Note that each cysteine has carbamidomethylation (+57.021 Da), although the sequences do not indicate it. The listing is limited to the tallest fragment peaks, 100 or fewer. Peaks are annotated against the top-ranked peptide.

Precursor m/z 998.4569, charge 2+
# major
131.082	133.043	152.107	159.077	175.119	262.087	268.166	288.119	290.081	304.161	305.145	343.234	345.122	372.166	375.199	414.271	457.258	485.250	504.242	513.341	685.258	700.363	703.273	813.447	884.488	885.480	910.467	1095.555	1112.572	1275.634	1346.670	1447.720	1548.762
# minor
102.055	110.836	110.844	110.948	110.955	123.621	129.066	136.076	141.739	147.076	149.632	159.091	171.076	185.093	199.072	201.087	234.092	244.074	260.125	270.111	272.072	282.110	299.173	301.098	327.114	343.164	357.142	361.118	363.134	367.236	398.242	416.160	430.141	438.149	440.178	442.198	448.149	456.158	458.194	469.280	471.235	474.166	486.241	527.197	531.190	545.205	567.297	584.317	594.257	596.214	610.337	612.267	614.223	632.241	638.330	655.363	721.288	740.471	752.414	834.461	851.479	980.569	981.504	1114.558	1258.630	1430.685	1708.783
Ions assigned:
102.055,immonium E
131.082,a2+
133.043,immonium C(cam)
136.076,immonium Y
159.077,b2+
175.119,y1+
201.087,AE internal
234.092,CT-CO internal
244.074,CT-H2O internal
260.125,a3+
262.087,CT internal
270.111,b3-H2O+
272.072,EC-H2O internal
288.119,b3+
290.081,EC internal
299.173,NAL internal
304.161,y2+
345.122,CTT-H2O internal
361.118,AEC internal
363.134,CTT internal
375.199,y3+
430.141,b4-H2O+
448.149,b4+
504.242,y4+
531.190,b5-H2O+
632.241,b6-H2O+
700.363,y5+
703.273,b7-H2O+
721.288,b7+
813.447,y6+
884.488,y7+
981.504,y8-NH3+
1112.572,y9+
1275.634,y10+
1346.670,y11+
1430.685,y12-NH3+
1447.720,y12+
1548.762,y13+
1708.783,y14+
Top candidate: SAECTTAYNNALK(+68.03)EAER, very strong
Chemical formula: C82H130N24O32S | Error: -0.6 ppm | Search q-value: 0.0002 | Protein: UPF0441 protein YgiB (ygiB, Q8XBP4) | Position in protein: 61-77 | Organism: Escherichia coli | Precursor neutral mass: 1994.899 Da | Residues the ladder does not order: S1-A2

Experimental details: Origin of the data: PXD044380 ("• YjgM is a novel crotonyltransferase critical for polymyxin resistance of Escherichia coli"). Taxonomy: Escherichia coli. Sample conditions: material: whole-cell protein; genotype: wild type; extract: crotonyl-lysine peptide enrichment. Proteins were digested with trypsin. Acquired on Q Exactive with HCD.